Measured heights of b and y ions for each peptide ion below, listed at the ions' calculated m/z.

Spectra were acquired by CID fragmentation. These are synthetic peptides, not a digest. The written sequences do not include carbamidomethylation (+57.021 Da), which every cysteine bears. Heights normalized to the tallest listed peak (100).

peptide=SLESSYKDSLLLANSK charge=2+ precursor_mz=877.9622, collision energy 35
330.166 12 b3+
348.188 14 y3+
417.198 4 b4+
419.225 12 y4+
423.258 1 y8++
480.772 9 y9++
499.227 5 b9++
504.230 1 b5+
532.309 15 y5+
612.311 6 b11++
626.351 5 y11++
645.393 10 y6+
667.293 5 b6+
713.383 25 y13++
758.477 11 y7+
761.393 2 b14++
777.904 47 y14++
795.388 4 b7+
804.909 27 b15++
834.446 15 y15++
845.509 100 y8+
910.415 19 b8+
960.536 31 y9+
997.447 9 b9+
1088.631 22 y10+
1110.531 9 b10+
1223.615 12 b11+
1251.694 17 y11+
1336.699 16 b12+
1338.726 9 y12+
1407.737 14 b13+
1425.758 5 y13+
1521.780 5 b14+
1554.801 4 y14+
1608.812 10 b15+

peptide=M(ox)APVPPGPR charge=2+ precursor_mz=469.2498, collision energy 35
175.119 1 y1+
219.080 29 b2+
262.153 6 y5++
272.172 1 y2+
311.687 1 y6++
316.133 1 b3+
329.193 1 y3+
360.214 34 y7++
395.732 1 y8++
415.201 27 b4+
426.246 3 y4+
512.254 1 b5+
523.299 44 y5+
609.307 1 b6+
622.367 2 y6+
666.328 1 b7+
719.420 100 y7+
763.381 1 b8+
790.457 1 y8+

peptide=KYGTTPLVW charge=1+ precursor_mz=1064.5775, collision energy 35
304.166 1 y2+
349.187 1 b3+
417.250 1 y3+
450.235 2 b4+
514.302 11 y4+
551.282 20 b5+
615.350 6 y5+
648.335 1 b6+
716.398 1 y6+
761.419 13 b7+
773.419 2 y7+
860.488 100 b8+
936.483 9 y8+

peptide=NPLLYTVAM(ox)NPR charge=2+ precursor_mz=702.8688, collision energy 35
212.103 3 b2+
272.172 17 y2+
325.187 23 b3+
352.181 1 y6++
386.215 29 y3+
438.271 33 b4+
484.237 4 y8++
533.250 38 y4+
597.321 7 y10++
601.334 26 b5+
604.287 100 y5+
645.847 15 y11++
801.451 22 b7+
804.403 55 y7+
872.488 21 b8+
967.467 94 y8+
1019.523 25 b9+
1080.551 24 y9+
1133.566 21 b10+
1193.635 3 y10+
1230.619 1 b11+

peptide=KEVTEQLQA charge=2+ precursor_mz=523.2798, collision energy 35
218.114 10 y2+
258.145 1 b2+
294.155 1 b5++
331.198 7 y3+
357.213 19 b3+
358.185 5 b6++
414.727 23 b7++
458.261 12 b4+
459.256 12 y4+
478.756 100 b8++
587.304 18 b5+
588.299 8 y5+
689.346 13 y6+
715.362 24 b6+
788.415 2 y7+
828.446 48 b7+
917.457 1 y8+
956.505 2 b8+

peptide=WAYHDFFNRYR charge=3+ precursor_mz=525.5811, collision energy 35
175.119 1 y1+
247.645 1 y3++
258.124 7 b2+
304.667 1 y4++
337.140 1 b5++
338.182 1 y2+
378.201 1 y5++
421.187 2 b3+
451.735 51 y6++
484.208 1 b7++
494.283 1 y3+
509.249 6 y7++
541.230 1 b8++
558.246 1 b4+
577.778 17 y8++
608.326 1 y4+
619.281 1 b9++
659.310 100 y9++
673.273 7 b5+
694.828 50 y10++
700.812 2 b10++
755.395 1 y5+
820.341 1 b6+
902.463 1 y6+
967.410 1 b7+
1017.490 1 y7+
1081.453 1 b8+
1154.549 1 y8+

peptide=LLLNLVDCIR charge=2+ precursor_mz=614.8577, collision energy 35
175.119 2 y1+
227.175 20 b2+
288.203 4 y2+
331.668 1 y5++
340.259 8 b3+
388.210 1 y6++
445.232 1 y7++
448.234 17 y3+
454.302 18 b4+
501.774 35 y8++
558.316 3 y9++
563.261 69 y4+
567.386 26 b5+
662.329 100 y5+
666.455 15 b6+
775.413 31 y6+
781.482 7 b7+
889.456 48 y7+
941.512 2 b8+
1002.540 42 y8+
1054.597 8 b9+
1115.624 1 y9+

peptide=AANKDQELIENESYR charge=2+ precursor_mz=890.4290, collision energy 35
257.124 1 b3+
338.182 4 y2+
379.177 1 b7++
385.219 6 b4+
425.214 18 y3+
492.261 1 b9++
500.246 19 b5+
512.259 1 y8++
554.257 13 y4+
556.783 1 b10++
628.305 8 b6+
640.810 1 y10++
668.300 52 y5+
678.326 1 b12++
698.323 1 y11++
757.348 21 b7+
762.370 30 y12++
797.342 100 y6+
803.373 1 b14++
819.392 41 y13++
854.910 8 y14++
870.432 20 b8+
910.427 65 y7+
983.516 36 b9+
1023.511 63 y8+
1112.558 17 b10+
1152.553 38 y9+
1226.601 5 b11+
1280.612 48 y10+
1355.644 10 b12+
1395.639 64 y11+
1442.676 2 b13+
1523.734 2 y12+
1605.739 3 b14+
1637.777 1 y13+
1708.814 1 y14+

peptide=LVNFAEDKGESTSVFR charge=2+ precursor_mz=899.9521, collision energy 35
322.187 4 y2+
327.203 7 b3+
421.256 2 y3+
459.240 1 b8++
474.271 3 b4+
505.767 2 y9++
508.288 6 y4+
545.308 5 b5+
552.272 1 b10++
563.280 2 y10++
609.336 6 y5+
627.802 1 y11++
646.312 2 b12++
663.320 6 y12++
674.351 4 b6+
689.828 2 b13++
696.367 29 y6+
736.854 15 y13++
739.362 1 b14++
789.378 8 b7+
793.876 68 y14++
812.896 1 b15++
825.410 15 y7+
843.410 14 y15++
882.432 100 y8+
917.473 3 b8+
974.494 5 b9+
1010.527 56 y9+
1103.537 13 b10+
1125.553 40 y10+
1190.569 3 b11+
1254.596 36 y11+
1291.616 2 b12+
1325.633 35 y12+
1378.649 1 b13+
1472.702 9 y13+
1477.717 3 b14+
1586.745 6 y14+
1624.785 3 b15+
1685.813 1 y15+

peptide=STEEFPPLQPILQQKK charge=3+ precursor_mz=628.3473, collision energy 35
189.087 2 b2+
266.166 1 y4++
318.130 2 b3+
403.266 1 y3+
427.777 3 y7++
447.172 8 b4+
491.806 2 y8++
531.325 1 y4+
548.348 2 y9++
594.241 15 b5+
596.874 8 y10++
644.409 1 y5+
645.401 100 y11++
691.293 1 b6+
718.935 46 y12++
757.493 1 y6+
783.456 30 y13++
847.977 40 y14++
854.546 2 y7+
868.965 1 b15++
901.430 1 b8+
982.604 1 y8+
1029.489 1 b9+